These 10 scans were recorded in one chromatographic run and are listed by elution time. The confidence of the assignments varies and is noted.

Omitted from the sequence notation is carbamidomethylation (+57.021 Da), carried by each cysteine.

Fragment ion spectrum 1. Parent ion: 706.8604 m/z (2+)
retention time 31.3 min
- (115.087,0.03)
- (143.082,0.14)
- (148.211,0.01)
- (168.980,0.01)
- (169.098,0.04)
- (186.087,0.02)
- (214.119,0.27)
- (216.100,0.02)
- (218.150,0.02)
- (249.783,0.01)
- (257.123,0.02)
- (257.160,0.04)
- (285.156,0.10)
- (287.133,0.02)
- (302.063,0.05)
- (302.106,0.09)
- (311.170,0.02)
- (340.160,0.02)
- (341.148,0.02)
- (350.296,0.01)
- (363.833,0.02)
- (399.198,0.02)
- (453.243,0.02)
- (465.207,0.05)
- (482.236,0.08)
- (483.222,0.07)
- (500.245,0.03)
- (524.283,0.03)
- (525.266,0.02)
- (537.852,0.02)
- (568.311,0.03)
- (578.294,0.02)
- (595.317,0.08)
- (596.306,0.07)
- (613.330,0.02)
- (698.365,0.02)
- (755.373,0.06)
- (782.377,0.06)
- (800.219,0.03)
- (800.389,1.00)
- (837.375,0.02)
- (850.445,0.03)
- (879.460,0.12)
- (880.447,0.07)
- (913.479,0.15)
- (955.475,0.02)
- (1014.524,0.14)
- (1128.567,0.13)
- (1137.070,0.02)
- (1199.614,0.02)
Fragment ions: none made
Interpretation: no reliable match

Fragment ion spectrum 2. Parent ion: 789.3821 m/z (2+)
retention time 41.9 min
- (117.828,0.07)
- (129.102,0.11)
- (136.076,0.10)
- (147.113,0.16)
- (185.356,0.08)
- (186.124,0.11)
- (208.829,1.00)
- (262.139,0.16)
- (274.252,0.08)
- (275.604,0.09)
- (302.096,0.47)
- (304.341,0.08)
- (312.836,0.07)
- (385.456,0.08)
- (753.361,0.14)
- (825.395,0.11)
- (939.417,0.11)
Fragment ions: 147.113 y1 +K, 262.139 y2 +D, 825.395 y7, 753.361 b7, 939.417 b9 +GE, 129.102 y1-H2O, 302.096 internal DGE, 136.076 immonium Y
Interpretation: GNRVPNDGEYTLDK (90%)
Modifications: none
Formula: C66H104N20O25
Precursor mass error: +0.9 ppm
Cleavages seen: 4 of 13
Protein: Oleate hydratase (BSQ49_10480, A0A3Q8CAQ5)

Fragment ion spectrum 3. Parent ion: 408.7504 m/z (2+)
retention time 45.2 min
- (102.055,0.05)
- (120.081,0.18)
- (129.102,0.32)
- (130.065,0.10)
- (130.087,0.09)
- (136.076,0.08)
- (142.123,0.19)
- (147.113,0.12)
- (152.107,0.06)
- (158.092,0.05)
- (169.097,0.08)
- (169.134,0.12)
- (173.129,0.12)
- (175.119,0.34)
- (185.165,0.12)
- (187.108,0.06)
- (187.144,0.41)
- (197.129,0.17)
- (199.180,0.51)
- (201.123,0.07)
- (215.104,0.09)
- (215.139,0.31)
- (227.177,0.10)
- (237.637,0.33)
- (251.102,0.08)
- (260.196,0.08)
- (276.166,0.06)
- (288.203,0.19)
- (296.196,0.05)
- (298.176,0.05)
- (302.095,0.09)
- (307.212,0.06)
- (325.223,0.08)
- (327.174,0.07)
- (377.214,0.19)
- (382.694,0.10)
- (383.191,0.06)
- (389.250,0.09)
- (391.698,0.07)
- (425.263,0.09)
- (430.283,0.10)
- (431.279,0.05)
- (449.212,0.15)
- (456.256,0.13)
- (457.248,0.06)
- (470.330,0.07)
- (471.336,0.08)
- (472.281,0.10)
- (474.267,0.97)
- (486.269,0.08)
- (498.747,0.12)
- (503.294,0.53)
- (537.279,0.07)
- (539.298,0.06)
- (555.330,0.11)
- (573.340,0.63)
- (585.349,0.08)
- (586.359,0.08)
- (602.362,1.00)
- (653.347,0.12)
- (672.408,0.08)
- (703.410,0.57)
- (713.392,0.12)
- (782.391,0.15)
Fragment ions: 175.119 y1 +R, 288.203 y2 +I, 389.250 y3 +T, 503.294 y4 +N, 602.362 y5 +V, 703.410 y6 +T, 215.139 b2 +LT, 158.092 y1-NH3, 486.269 y4-NH3, 197.129 b2-H2O, 296.196 b3-H2O, 187.144 a2
Interpretation: LTVNTIR (98%)
Modifications: none
Formula: C35H65N11O11
Precursor mass error: -0.3 ppm
Cleavages seen: 6 of 6
Protein: DNA topoisomerase 4 subunit B (parE, A0A3Q8CLY7)

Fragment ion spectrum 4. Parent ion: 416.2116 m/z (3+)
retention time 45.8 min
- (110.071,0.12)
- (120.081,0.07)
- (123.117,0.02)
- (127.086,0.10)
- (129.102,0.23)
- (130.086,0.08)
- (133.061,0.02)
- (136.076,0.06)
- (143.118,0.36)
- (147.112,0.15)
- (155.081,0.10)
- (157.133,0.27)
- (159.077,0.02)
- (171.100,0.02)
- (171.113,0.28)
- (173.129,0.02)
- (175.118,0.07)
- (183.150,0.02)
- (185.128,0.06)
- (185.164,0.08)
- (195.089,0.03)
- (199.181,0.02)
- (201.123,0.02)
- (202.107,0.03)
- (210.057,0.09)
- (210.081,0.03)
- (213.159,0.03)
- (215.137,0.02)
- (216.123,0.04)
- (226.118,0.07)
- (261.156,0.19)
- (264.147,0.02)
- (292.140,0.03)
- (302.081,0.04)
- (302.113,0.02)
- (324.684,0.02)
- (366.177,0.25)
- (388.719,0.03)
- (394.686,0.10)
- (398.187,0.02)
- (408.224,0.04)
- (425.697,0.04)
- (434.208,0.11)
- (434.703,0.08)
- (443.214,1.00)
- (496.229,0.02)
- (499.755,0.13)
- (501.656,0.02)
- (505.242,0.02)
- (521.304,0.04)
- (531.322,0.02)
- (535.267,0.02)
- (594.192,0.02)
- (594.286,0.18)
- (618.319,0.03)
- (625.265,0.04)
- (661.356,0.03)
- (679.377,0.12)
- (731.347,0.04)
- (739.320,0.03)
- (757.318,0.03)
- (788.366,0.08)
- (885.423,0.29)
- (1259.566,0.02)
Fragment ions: none made
Interpretation: unassigned

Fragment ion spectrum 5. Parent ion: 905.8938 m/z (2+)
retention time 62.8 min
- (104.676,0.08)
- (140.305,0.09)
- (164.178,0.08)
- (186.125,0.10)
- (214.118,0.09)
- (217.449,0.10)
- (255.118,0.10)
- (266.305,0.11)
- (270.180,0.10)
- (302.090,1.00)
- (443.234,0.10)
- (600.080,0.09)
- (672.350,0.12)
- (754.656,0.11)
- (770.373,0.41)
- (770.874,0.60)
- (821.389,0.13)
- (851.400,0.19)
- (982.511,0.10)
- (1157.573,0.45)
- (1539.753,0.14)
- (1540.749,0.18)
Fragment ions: none made
Interpretation: no confident match

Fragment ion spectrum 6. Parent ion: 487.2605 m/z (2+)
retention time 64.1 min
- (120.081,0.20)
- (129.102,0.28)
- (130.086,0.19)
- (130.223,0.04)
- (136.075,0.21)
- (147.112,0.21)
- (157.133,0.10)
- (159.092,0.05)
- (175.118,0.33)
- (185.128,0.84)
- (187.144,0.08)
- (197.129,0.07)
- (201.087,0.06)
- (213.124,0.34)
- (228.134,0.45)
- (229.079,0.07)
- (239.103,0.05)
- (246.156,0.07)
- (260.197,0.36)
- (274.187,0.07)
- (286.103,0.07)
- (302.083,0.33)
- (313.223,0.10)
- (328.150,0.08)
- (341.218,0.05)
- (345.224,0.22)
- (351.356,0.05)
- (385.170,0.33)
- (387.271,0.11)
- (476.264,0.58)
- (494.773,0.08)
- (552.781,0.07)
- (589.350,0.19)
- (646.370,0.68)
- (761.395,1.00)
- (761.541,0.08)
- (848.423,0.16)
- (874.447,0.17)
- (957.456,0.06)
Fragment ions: none made
Interpretation: unassigned

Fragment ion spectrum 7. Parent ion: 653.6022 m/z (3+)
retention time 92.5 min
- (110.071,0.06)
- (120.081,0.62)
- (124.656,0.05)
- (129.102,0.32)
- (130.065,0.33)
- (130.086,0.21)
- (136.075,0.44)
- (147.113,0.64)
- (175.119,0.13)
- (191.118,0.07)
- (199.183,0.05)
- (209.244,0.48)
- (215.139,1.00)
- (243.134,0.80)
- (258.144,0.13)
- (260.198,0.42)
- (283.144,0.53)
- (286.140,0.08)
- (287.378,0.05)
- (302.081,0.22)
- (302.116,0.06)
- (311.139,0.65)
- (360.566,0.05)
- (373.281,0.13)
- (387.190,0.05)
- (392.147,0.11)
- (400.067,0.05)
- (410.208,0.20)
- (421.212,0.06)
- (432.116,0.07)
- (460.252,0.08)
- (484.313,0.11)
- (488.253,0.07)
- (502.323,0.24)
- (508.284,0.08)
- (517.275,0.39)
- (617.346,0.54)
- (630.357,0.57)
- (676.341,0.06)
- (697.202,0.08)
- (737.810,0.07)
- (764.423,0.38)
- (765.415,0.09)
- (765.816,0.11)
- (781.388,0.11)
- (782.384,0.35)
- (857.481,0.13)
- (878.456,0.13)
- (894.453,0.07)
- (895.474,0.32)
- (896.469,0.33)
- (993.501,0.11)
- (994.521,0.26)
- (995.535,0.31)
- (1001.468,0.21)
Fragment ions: none made
Interpretation: no peptide assigned

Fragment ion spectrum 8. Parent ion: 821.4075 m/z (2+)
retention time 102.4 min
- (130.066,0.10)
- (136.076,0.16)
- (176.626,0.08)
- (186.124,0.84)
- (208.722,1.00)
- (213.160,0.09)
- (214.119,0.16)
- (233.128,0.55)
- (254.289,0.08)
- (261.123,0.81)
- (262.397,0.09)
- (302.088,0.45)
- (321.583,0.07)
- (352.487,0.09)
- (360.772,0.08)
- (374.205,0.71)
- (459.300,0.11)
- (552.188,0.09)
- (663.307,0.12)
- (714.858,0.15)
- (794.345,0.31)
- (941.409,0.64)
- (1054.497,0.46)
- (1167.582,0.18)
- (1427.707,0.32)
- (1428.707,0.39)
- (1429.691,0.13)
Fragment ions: none made
Interpretation: unidentified

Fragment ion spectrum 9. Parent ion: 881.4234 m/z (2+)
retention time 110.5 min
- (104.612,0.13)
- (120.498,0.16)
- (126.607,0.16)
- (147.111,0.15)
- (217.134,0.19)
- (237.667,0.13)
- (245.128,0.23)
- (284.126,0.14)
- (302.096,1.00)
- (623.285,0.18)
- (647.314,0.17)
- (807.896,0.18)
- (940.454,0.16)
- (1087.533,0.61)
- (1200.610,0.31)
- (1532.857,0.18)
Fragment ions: 147.111 y1 +K, 940.454 y8, 1087.533 y9 +F, 1200.610 y10 +L, 807.896 y14²⁺, 245.128 b2 +FP, 217.134 a2
Interpretation: FPEGMLFEDIATTYK (90%)
Modifications: none
Formula: C82H120N16O25S
Precursor mass error: -0.5 ppm
Cleavages seen: 6 of 14
Protein: Glycosyl transferase family 2 (BSQ49_06790, A0A3Q8C9Q7)

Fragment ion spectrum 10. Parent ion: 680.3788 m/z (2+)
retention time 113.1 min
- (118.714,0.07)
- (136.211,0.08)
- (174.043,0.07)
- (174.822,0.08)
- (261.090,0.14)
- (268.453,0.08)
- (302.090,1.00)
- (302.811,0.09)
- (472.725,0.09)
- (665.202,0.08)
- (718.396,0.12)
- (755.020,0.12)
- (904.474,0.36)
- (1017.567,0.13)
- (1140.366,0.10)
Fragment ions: 718.396 y6, 904.474 y7 +W, 1017.567 y8 +L
Interpretation: AGTLLWLLDETK (90%)
Modifications: none
Formula: C63H102N14O19
Precursor mass error: -1.1 ppm
Cleavages seen: 3 of 11
Protein: DNA mismatch repair protein MutS (mutS, A0A3Q8CSI7)

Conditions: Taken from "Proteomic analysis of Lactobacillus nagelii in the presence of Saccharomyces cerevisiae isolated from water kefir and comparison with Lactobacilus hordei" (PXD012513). Label-free proteomics of water kefir lactic acid bacteria (Lactobacillus nagelii and Lactobacillus hordei) grown alone or in co-culture with Saccharomyces cerevisiae, to predict metabolic exchange between bacteria and yeast. Cultures were grown in water kefir medium for 10 h in triplicate; this dataset holds a single-culture L. hordei run. Recorded for this sample: organism: Liquorilactobacillus hordei; strain: TMW 1.1822; material: whole culture cells; treatment: none (single culture); time: 10 hour; medium: water kefir medium. The digesting enzyme was trypsin. Fragment spectra were generated by HCD and measured on Q Exactive HF.